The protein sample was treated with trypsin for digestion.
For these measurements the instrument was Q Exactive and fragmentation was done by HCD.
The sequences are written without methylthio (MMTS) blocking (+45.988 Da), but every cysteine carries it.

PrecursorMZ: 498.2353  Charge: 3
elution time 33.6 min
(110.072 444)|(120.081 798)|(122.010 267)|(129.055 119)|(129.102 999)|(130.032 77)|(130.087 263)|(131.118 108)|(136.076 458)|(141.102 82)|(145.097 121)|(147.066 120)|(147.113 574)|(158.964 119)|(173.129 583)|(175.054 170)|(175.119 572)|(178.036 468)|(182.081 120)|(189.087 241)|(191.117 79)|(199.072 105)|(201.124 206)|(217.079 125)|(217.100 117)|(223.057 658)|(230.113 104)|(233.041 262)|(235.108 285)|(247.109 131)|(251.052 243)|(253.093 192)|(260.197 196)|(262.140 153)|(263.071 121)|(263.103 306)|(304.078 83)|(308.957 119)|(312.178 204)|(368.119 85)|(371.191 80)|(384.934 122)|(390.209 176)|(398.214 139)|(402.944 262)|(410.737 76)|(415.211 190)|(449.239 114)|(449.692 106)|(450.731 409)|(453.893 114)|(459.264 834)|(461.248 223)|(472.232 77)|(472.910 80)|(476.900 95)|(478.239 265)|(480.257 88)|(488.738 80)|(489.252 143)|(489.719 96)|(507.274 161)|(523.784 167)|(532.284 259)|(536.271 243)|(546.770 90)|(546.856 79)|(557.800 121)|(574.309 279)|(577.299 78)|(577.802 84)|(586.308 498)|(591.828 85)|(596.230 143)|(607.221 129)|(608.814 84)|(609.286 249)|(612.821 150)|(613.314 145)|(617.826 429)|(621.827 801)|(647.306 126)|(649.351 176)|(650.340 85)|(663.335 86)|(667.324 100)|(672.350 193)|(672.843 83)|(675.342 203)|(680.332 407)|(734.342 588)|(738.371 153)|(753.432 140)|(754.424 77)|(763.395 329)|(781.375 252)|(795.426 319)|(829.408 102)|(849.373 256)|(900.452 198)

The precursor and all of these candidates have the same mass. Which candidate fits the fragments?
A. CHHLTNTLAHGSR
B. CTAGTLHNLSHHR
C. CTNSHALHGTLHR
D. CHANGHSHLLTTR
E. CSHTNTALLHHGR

The answer is B. Matched b and y ions per candidate: 2 for A, 14 for B, 5 for C, 2 for D and 2 for E.

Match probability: 99%
Marked peaks: immonium H 110.07, a1 122.01, y1 175.12, a2 223.06, int. TAG 230.11, b2-H2O 233.04, b2 251.05, b3-H2O 304.08, y2 312.18, y3 449.24, y7^2+ 450.73, y8^2+ 507.27, y4 536.27, y9^2+ 557.80, y10-H2O^2+ 577.30, y10-H2O^2+ iso1 577.80, y10^2+ 586.31, y11-H2O^2+ 612.82, y11-NH3^2+ 613.31, y11^2+ 621.83, y5 649.35, y12^2+ 672.35, y6 763.40, y7 900.45